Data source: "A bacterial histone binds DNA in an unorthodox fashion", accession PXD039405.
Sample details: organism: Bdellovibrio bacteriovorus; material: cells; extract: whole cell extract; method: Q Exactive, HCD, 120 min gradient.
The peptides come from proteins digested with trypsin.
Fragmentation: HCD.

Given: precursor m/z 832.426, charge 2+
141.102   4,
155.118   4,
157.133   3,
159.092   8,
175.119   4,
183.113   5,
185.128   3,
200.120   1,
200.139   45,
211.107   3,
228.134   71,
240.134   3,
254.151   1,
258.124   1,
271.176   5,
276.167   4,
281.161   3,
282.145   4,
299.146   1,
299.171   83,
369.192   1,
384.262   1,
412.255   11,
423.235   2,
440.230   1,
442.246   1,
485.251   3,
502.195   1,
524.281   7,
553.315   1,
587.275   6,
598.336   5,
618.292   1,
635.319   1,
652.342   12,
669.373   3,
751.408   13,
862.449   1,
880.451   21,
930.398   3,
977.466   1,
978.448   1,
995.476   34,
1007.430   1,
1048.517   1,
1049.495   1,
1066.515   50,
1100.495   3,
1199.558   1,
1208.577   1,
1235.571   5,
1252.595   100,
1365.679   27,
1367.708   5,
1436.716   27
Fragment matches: {"175.119": "y1 +R", "276.167": "y2 +T", "423.235": "y3 +F", "524.281": "y4 +T", "652.342": "y5 +Q", "751.408": "y6 +V", "880.451": "y7 +E", "995.476": "y8 +D", "1066.515": "y9 +A", "1252.595": "y10 +W", "1365.679": "y11 +I", "1436.716": "y12 +A", "228.134": "b2 +NI", "299.171": "b3 +A", "412.255": "b4 +I", "598.336": "b5 +W", "669.373": "b6 +A", "635.319": "y5-17", "862.449": "y7-18", "977.466": "y8-18", "978.448": "y8-17", "1049.495": "y9-17", "1235.571": "y10-17", "618.292": "y10-17^2+", "211.107": "b2-17", "281.161": "b3-18", "282.145": "b3-17", "200.139": "a2", "271.176": "a3", "384.262": "a4", "157.133": "internal IA-28", "185.128": "internal IA", "258.124": "internal WA", "442.246": "internal AIWA", "502.195": "internal WADE", "159.092": "imm(W)"}
Shortlist:
* NIAIWADEVQTFTR: 0.99
Molecular formula: C75H114N20O23
Matched intensity: 92%
Order not shown by the fragments: N1-I2